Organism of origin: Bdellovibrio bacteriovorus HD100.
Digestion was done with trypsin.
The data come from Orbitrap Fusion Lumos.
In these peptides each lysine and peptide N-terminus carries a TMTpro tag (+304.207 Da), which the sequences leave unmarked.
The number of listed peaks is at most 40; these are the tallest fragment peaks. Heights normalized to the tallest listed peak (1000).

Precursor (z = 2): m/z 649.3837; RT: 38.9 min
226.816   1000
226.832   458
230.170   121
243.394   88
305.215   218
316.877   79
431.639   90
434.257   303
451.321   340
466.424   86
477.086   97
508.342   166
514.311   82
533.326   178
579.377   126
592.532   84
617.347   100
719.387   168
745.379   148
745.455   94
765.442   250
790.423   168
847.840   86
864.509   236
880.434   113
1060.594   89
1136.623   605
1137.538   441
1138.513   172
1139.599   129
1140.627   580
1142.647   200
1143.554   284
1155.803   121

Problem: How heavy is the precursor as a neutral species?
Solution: 1296.753 Da, the result of (m/z minus 1.00728) times 2.

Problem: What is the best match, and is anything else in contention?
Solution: EVGEAGK - 99%

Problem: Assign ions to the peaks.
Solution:
mz,ion
305.215,whole tag
434.257,b(1)
451.321,y(1)
508.342,y(2)
533.326,b(2)
579.377,y(3)
719.387,b(4)
765.442,y(5)
790.423,b(5)
864.509,y(6)

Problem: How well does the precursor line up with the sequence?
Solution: The calculated value is m/z 649.3840, and the resulting error is -0.5 ppm.

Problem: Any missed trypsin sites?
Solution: Zero missed sites.